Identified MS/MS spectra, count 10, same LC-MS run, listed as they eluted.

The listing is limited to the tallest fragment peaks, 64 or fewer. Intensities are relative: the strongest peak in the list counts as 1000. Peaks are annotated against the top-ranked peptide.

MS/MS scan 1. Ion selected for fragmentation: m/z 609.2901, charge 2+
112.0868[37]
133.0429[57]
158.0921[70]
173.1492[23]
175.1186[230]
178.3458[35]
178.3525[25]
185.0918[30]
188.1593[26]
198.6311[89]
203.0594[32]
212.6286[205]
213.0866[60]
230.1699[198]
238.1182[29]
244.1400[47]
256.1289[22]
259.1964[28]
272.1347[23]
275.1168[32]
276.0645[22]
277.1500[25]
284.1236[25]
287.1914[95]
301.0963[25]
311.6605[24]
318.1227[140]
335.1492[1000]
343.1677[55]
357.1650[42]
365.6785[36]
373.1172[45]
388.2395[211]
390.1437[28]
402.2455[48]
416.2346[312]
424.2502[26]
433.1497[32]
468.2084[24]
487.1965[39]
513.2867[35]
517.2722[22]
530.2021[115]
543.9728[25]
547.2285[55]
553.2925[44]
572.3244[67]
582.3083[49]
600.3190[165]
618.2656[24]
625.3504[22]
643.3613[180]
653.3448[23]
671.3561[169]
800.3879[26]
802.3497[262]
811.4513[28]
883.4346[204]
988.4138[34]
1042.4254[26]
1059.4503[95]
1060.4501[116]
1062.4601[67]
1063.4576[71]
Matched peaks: 112.0868 is Imm-R-17 | 133.0429 is Imm-C(cam) | 158.0921 is y1-17 | 175.1186 is y1 | 185.0918 is internal PS | 213.0866 is internal PD | 230.1699 is intact tag | 238.1182 is internal PSA-18 | 256.1289 is internal PSA | 259.1964 is a1 | 276.0645 is internal DC[Carbamidomethyl] | 284.1236 is internal APD | 287.1914 is b1 | 318.1227 is y2-17 | 335.1492 is y2 | 373.1172 is internal PDC[Carbamidomethyl] | 388.2395 is a2 | 416.2346 is b2 | 433.1497 is y3-17 | 468.2084 is internal PSAPD | 513.2867 is b3 | 530.2021 is y4-17 | 547.2285 is y4 | 572.3244 is a4 | 582.3083 is b4-18 | 600.3190 is b4 | 618.2656 is y5 | 643.3613 is a5 | 653.3448 is b5-18 | 671.3561 is b5 | 802.3497 is y7 | 883.4346 is b7
Leading candidate: [TMT6plex]-GEPSAPDC[Carbamidomethyl]R
Certainty: almost certain, 99%
Intensity explained: 73%

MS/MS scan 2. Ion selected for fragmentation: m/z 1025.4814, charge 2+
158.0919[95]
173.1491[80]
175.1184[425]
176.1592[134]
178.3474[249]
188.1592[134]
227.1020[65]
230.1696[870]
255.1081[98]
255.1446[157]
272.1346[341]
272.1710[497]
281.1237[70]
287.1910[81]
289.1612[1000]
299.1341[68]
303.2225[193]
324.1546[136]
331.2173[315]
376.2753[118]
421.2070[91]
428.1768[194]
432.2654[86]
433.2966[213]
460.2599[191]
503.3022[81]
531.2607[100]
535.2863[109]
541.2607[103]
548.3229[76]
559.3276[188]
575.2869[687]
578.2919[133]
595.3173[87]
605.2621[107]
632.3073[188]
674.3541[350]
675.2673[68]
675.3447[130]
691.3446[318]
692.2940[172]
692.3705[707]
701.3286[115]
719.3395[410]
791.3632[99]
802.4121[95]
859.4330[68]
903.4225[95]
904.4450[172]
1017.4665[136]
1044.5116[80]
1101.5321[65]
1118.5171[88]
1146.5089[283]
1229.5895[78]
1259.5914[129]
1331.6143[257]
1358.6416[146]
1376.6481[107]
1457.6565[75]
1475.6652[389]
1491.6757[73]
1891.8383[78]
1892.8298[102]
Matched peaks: 158.0919 is y1-17 | 175.1184 is y1 | 230.1696 is intact tag | 272.1346 is y2-17 | 281.1237 is internal PSN-18 | 289.1612 is y2 | 299.1341 is internal PSN | 303.2225 is a1 | 331.2173 is b1 | 428.1768 is internal PSNE | 432.2654 is a2 | 460.2599 is b2 | 541.2607 is internal PSNEL | 575.2869 is b3 | 605.2621 is y6 | 632.3073 is b4 | 675.2673 is y7-17 | 691.3446 is a5 | 692.2940 is y7 | 701.3286 is b5-18 | 719.3395 is b5 | 791.3632 is y8 | 903.4225 is b7 | 904.4450 is y9 | 1017.4665 is b8 | 1118.5171 is a9 | 1146.5089 is b9 | 1259.5914 is b10 | 1331.6143 is y13 | 1457.6565 is y15-18 | 1475.6652 is y15
Leading candidate: [TMT6plex]-TEDGSPSNELVSGGSDNR
Certainty: almost certain, 99%
Intensity explained: 61%

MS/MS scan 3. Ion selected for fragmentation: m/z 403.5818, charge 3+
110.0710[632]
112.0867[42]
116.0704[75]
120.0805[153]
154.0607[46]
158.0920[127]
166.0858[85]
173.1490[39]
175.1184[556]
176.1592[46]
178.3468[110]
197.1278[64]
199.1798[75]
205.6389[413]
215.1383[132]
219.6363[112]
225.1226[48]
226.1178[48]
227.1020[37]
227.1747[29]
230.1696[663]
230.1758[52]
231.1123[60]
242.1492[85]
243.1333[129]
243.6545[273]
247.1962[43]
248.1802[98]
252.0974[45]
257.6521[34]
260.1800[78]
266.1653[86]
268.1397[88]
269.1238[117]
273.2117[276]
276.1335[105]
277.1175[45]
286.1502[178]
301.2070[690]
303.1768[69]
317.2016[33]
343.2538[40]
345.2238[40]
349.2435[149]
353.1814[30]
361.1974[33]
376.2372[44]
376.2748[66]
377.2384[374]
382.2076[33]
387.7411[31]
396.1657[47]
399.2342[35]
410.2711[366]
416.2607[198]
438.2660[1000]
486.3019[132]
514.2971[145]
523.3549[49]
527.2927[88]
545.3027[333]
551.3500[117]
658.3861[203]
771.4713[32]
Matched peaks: 110.0710 is Imm-H | 112.0867 is Imm-R-17 | 158.0920 is y1-17 | 175.1184 is y1 | 199.1798 is internal LI-28 | 215.1383 is internal IE-28 | 219.6363 is b2^2+ | 225.1226 is internal IE-18 | 227.1747 is internal LI | 230.1696 is intact tag | 242.1492 is internal LQ | 243.1333 is internal IE | 273.2117 is a1 | 286.1502 is y2-17 | 301.2070 is b1 | 303.1768 is y2 | 399.2342 is y3-17 | 410.2711 is a2 | 416.2607 is y3 | 438.2660 is b2 | 523.3549 is a3 | 527.2927 is y4-18 | 545.3027 is y4 | 551.3500 is b3 | 658.3861 is y5 | 771.4713 is y6
Leading candidate: [TMT6plex]-AHLIELQR
Certainty: almost certain, 99%
Intensity explained: 65%

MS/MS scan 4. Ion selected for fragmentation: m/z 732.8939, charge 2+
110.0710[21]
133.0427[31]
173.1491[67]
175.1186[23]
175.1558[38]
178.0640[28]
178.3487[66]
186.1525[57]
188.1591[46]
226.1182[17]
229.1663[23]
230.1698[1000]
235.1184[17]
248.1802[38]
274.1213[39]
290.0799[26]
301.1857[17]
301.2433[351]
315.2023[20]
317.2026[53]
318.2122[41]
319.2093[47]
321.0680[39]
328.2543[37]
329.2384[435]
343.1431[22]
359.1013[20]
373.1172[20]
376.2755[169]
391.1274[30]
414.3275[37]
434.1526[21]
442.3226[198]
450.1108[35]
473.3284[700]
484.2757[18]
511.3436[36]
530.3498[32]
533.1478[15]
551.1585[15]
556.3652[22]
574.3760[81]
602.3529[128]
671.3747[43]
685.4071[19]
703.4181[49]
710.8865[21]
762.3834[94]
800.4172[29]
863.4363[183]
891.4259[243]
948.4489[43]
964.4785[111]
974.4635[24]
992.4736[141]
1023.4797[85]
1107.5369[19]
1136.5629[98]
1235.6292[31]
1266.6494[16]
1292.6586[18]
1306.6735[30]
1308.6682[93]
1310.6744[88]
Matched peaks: 133.0427 is Imm-C(cam) | 230.1698 is intact tag | 274.1213 is internal LC[Carbamidomethyl] | 290.0799 is internal C[Carbamidomethyl]E | 301.2433 is a1 | 321.0680 is internal C[Carbamidomethyl]C[Carbamidomethyl] | 329.2384 is b1 | 373.1172 is internal C[Carbamidomethyl]ET-18 | 376.2755 is y1 | 391.1274 is internal C[Carbamidomethyl]ET | 414.3275 is a2 | 434.1526 is internal LC[Carbamidomethyl]C[Carbamidomethyl] | 442.3226 is b2 | 450.1108 is internal C[Carbamidomethyl]C[Carbamidomethyl]E | 473.3284 is y2 | 551.1585 is internal C[Carbamidomethyl]C[Carbamidomethyl]ET | 556.3652 is y3-18 | 574.3760 is y3 | 602.3529 is b3 | 685.4071 is y4-18 | 703.4181 is y4 | 762.3834 is b4 | 863.4363 is a5 | 891.4259 is b5 | 964.4785 is a6 | 974.4635 is b6-18 | 992.4736 is b6 | 1023.4797 is y6 | 1136.5629 is y7
Leading candidate: [TMT6plex]-VLC[Carbamidomethyl]C[Carbamidomethyl]ETPK[TMT6plex]
Certainty: highly likely, 90%
Intensity explained: 78%

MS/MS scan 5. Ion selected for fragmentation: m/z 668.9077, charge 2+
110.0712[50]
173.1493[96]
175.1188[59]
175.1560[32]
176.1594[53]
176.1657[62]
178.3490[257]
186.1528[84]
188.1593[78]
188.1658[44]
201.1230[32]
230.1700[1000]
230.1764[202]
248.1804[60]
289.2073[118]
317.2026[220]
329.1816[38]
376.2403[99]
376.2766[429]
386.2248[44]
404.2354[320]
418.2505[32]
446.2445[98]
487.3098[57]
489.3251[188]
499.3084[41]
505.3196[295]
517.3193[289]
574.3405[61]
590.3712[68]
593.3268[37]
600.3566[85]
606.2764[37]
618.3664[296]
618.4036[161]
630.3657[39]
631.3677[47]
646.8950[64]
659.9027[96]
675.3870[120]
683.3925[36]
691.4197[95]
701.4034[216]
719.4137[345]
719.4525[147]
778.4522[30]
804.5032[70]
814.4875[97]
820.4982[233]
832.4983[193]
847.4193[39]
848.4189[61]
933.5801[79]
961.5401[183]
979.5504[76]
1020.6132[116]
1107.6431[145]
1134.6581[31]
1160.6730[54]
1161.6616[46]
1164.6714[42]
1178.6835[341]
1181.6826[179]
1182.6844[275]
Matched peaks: 201.1230 is internal SL | 230.1700 is intact tag | 289.2073 is a1 | 317.2026 is b1 | 376.2403 is a2 | 376.2766 is y1 | 386.2248 is b2-18 | 404.2354 is b2 | 487.3098 is y2-18 | 489.3251 is a3 | 499.3084 is b3-18 | 505.3196 is y2 | 517.3193 is b3 | 590.3712 is a4 | 600.3566 is b4-18 | 618.3664 is b4 | 618.4036 is y3 | 659.9027 is p-18^2+ | 691.4197 is a5 | 701.4034 is b5-18 | 719.4137 is b5 | 719.4525 is y4 | 804.5032 is a6 | 814.4875 is b6-18 | 820.4982 is y5 | 832.4983 is b6 | 933.5801 is y6 | 961.5401 is b7 | 1020.6132 is y7
Leading candidate: [TMT6plex]-SSLTTIEK[TMT6plex]
Certainty: almost certain, 99%
Intensity explained: 65%

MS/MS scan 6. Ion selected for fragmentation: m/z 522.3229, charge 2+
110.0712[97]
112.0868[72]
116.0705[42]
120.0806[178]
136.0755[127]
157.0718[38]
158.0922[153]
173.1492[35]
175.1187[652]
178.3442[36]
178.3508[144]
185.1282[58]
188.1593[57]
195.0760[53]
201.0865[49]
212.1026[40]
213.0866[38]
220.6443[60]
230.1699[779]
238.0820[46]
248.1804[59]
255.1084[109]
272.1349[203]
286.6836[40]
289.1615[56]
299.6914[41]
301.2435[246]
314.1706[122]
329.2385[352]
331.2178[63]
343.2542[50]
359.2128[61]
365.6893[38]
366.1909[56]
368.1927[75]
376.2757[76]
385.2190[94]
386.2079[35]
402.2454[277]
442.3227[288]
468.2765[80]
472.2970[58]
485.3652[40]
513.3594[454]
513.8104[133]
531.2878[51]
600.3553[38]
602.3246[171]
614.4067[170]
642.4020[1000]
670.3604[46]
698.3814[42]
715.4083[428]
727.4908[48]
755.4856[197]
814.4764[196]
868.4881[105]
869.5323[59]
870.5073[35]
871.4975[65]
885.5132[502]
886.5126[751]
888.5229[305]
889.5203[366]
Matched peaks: 112.0868 is Imm-R-17 | 158.0922 is y1-17 | 175.1187 is y1 | 185.1282 is internal LA | 201.0865 is internal AE | 230.1699 is intact tag | 272.1349 is y2-17 | 289.1615 is y2 | 301.2435 is a1 | 314.1706 is internal LAE | 329.2385 is b1 | 385.2190 is y3-17 | 402.2454 is y3 | 442.3227 is b2 | 485.3652 is a3 | 513.3594 is b3 | 513.8104 is p-17^2+ | 531.2878 is y4 | 602.3246 is y5 | 614.4067 is a4 | 642.4020 is b4 | 698.3814 is y6-17 | 715.4083 is y6 | 727.4908 is a5 | 755.4856 is b5 | 869.5323 is b6
Leading candidate: [TMT6plex]-VLAELNR
Certainty: almost certain, 99%
Intensity explained: 59%

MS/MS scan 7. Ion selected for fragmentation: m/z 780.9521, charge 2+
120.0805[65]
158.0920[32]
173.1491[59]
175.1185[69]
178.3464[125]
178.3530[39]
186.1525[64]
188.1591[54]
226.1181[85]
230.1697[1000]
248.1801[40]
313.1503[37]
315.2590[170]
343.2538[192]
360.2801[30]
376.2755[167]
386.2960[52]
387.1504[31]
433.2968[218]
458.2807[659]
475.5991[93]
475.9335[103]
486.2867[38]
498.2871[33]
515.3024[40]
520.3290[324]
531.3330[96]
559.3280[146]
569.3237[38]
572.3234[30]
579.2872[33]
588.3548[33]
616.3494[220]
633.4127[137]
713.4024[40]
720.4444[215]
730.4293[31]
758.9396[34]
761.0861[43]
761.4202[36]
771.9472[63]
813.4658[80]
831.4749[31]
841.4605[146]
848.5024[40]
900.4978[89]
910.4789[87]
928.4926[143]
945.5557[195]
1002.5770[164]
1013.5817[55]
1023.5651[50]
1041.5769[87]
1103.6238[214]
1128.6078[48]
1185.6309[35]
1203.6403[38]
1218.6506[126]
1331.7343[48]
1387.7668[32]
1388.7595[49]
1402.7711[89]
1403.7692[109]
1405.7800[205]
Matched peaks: 226.1181 is internal PQ | 230.1697 is intact tag | 313.1503 is internal PQS | 315.2590 is a1 | 343.2538 is b1 | 376.2755 is y1 | 433.2968 is y2 | 458.2807 is b2 | 520.3290 is y3 | 531.3330 is a3 | 559.3280 is b3 | 588.3548 is a4 | 616.3494 is b4 | 633.4127 is y4 | 713.4024 is b5 | 720.4444 is y5 | 771.9472 is p-18^2+ | 813.4658 is a6 | 831.4749 is y6-17 | 841.4605 is b6 | 848.5024 is y6 | 900.4978 is a7 | 910.4789 is b7-18 | 928.4926 is b7 | 945.5557 is y7 | 1002.5770 is y8 | 1013.5817 is a8 | 1023.5651 is b8-18 | 1041.5769 is b8 | 1103.6238 is y9 | 1128.6078 is b9 | 1185.6309 is b10 | 1218.6506 is y10
Leading candidate: [TMT6plex]-LDTGPQSLSGK[TMT6plex]
Certainty: almost certain, 99%
Intensity explained: 75%

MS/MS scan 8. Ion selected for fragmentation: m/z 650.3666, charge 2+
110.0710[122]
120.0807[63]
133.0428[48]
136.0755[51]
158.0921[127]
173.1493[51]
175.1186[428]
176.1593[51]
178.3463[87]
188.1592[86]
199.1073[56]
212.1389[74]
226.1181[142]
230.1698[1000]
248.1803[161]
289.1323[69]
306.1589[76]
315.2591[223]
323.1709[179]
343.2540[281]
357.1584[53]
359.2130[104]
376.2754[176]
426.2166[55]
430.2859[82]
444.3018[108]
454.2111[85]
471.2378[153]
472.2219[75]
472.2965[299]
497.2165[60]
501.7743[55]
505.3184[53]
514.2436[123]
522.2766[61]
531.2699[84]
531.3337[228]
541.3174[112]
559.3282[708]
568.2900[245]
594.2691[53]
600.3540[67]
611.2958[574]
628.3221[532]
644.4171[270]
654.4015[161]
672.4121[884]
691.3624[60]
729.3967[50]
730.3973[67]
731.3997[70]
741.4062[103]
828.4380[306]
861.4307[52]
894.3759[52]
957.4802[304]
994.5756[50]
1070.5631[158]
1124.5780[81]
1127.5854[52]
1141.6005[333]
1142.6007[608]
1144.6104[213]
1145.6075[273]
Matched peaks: 158.0921 is y1-17 | 175.1186 is y1 | 226.1181 is internal PQ | 230.1698 is intact tag | 289.1323 is y2-17 | 306.1589 is y2 | 315.2591 is a1 | 323.1709 is internal PPQ | 343.2540 is b1 | 357.1584 is internal PQM | 444.3018 is a2 | 454.2111 is internal PPQM | 472.2965 is b2 | 514.2436 is y4-17 | 531.2699 is y4 | 531.3337 is a3 | 541.3174 is b3-18 | 559.3282 is b3 | 611.2958 is y5-17 | 628.3221 is y5 | 644.4171 is a4 | 654.4015 is b4-18 | 672.4121 is b4 | 741.4062 is y6 | 828.4380 is y7 | 957.4802 is y8 | 994.5756 is b7
Leading candidate: [TMT6plex]-LESLPPQMR
Certainty: almost certain, 99%
Intensity explained: 64%

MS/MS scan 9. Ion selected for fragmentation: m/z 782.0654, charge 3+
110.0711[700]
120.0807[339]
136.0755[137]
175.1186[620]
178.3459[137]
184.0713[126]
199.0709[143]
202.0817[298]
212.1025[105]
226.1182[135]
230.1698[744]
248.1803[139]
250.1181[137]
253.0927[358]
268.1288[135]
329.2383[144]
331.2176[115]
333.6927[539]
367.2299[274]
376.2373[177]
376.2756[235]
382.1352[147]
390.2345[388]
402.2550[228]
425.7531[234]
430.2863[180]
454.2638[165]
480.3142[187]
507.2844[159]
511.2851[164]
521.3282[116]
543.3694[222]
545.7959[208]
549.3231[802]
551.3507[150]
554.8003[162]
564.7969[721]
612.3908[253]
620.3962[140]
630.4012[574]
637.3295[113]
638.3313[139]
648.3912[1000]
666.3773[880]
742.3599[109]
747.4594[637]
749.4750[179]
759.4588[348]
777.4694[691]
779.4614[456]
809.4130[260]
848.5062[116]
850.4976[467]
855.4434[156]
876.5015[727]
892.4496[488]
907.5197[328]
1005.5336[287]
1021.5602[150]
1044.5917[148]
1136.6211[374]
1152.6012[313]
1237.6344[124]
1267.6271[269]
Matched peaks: 110.0711 is Imm-H | 120.0807 is Imm-F | 136.0755 is Imm-Y | 175.1186 is y1 | 230.1698 is intact tag | 331.2176 is b1 | 382.1352 is internal EHD | 402.2550 is b2 | 507.2844 is b7^2+ | 521.3282 is a3 | 549.3231 is b3 | 564.7969 is b8^2+ | 620.3962 is a4 | 637.3295 is y5 | 638.3313 is b9^2+ | 648.3912 is b4 | 747.4594 is b5 | 809.4130 is y7 | 848.5062 is a6 | 876.5015 is b6 | 892.4496 is y8-64 | 1005.5336 is y9-64 | 1152.6012 is y10-64 | 1267.6271 is y11-64
Leading candidate: [TMT6plex]-TAFVVEHDFIM[Oxidation]ATYLADR
Certainty: almost certain, 99%
Intensity explained: 47%

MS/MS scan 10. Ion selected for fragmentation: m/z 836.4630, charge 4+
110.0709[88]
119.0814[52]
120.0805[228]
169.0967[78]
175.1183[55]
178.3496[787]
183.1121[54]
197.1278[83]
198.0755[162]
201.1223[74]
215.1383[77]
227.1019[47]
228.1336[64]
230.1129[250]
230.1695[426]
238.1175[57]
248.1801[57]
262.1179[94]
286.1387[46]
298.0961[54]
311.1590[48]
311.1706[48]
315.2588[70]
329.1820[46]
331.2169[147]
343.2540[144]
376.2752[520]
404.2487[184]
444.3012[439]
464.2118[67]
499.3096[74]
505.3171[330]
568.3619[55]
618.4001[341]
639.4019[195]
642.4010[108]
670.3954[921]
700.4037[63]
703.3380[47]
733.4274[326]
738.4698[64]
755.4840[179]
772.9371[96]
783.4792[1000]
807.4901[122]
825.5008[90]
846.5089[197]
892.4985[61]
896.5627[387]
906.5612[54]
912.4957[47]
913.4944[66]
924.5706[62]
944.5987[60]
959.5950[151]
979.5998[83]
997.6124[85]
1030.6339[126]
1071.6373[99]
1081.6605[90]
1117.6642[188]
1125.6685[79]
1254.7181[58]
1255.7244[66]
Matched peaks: 110.0709 is Imm-H | 120.0805 is Imm-F | 183.1121 is internal VT-18 | 197.1278 is internal IT-18 | 201.1223 is internal VT | 215.1383 is internal IT | 227.1019 is internal PE | 228.1336 is internal NL | 230.1129 is internal TQ | 230.1695 is intact tag | 262.1179 is internal FN | 298.0961 is internal C[Carbamidomethyl]H | 311.1706 is internal NLT-18 | 329.1820 is internal NLT | 331.2169 is b1 | 376.2752 is y1 | 444.3012 is b2 | 505.3171 is y2 | 618.4001 is y3 | 642.4010 is a4 | 670.3954 is b4 | 733.4274 is y4 | 755.4840 is a5 | 783.4792 is b5 | 846.5089 is y5 | 896.5627 is b6 | 959.5950 is y6 | 979.5998 is b7-18 | 997.6124 is b7 | 1030.6339 is y7 | 1117.6642 is y8 | 1125.6685 is b8 | 1254.7181 is y9 | 1255.7244 is y9 iso1
Leading candidate: [TMT6plex]-TLPELITQFNLTQVTC[Carbamidomethyl]HSALLDLEK[TMT6plex]
Certainty: almost certain, 99%
Intensity explained: 70%

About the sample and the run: Species in the dataset: Homo sapiens and Mus musculus. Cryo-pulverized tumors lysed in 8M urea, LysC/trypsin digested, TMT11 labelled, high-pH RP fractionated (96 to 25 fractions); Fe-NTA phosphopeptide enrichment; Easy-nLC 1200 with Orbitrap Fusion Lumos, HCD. Sample conditions: material: patient-derived xenograft tumor; clinical group: ER-positive breast cancer; fraction: 04. The protease used was trypsin. Which fragmentation method? HCD.